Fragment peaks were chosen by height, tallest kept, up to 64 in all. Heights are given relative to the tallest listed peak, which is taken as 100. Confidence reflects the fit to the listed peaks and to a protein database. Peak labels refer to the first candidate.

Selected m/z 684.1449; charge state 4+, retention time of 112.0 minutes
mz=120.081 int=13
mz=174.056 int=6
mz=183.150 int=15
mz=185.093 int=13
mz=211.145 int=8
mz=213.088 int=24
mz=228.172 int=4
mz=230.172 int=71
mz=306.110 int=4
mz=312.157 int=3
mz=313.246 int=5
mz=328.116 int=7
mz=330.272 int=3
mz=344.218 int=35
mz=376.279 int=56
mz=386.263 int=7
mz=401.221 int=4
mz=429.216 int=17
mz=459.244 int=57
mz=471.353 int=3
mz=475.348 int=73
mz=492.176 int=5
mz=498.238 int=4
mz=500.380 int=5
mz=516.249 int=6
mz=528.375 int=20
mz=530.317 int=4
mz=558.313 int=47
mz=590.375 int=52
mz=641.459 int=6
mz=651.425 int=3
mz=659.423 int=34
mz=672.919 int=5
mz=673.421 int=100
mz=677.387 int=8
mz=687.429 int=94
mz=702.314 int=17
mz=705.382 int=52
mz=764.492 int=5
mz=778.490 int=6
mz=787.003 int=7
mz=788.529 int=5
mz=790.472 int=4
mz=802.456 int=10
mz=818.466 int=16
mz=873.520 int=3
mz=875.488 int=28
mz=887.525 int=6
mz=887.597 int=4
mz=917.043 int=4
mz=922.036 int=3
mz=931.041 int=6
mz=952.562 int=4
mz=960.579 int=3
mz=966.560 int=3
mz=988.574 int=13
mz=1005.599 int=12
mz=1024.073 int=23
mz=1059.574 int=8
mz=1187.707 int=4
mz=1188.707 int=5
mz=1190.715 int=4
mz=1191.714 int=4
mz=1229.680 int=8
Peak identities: [(376.279, "y1 +K(tmt)"), (475.348, "y2 +V"), (590.375, "y3 +D"), (687.429, "y4 +P"), (802.456, "y5 +D"), (344.218, "b1 +(tmt)-N"), (459.244, "b2 +D"), (558.313, "b3 +V"), (705.382, "b4 +F"), (818.466, "b5 +L"), (875.488, "b6 +G"), (988.574, "b7 +L"), (673.421, "b8(2+) +K(tmt)"), (778.490, "b10(2+) +PL"), (887.525, "b11(2+) +W(diox)"), (931.041, "b12(2+) +S"), (966.560, "b13(2+) +A"), (1024.073, "b14(2+) +D"), (922.036, "b12-18(2+)"), (530.317, "a3"), (677.387, "a4"), (790.472, "a5"), (960.579, "a7"), (183.150, "internal-PL-28"), (185.093, "internal-DP-28"), (211.145, "internal-PL"), (213.088, "internal-DP"), (306.110, "internal-W(diox)S"), (312.157, "internal-PDV"), (328.116, "internal-DPD"), (429.216, "internal-PLW(diox)"), (471.353, "internal-LK(tmt)"), (492.176, "internal-W(diox)SAD"), (516.249, "internal-PLW(diox)S"), (528.375, "internal-GLK(tmt)"), (641.459, "internal-LGLK(tmt)"), (702.314, "internal-PLW(diox)SAD"), (120.081, "imm(F)"), (230.172, "tag ion")]
Putative peptide: (tmt)-NDVFLGLK(tmt)PLW(diox)SADPDVK(tmt) 90%
Monoisotopic mass: 2732.5358 Da
Precursor mass error: +5.4 ppm
Intensity explained: 86%
Organism: Desulfitobacterium hafniense
Precursor neutral mass: 2732.550 Da
Stretches of unproven order: P9-L10

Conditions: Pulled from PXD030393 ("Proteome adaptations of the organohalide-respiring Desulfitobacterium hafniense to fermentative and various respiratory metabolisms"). The sample was obtained from Desulfitobacterium hafniense DCB-2. Conditions of this sample: strain: DCB-2; material: cells; extract: OFF-Gel peptide fraction; fraction: 02. Digestion of the proteins employed trypsin. Run on Orbitrap Fusion Lumos, fragmented with HCD.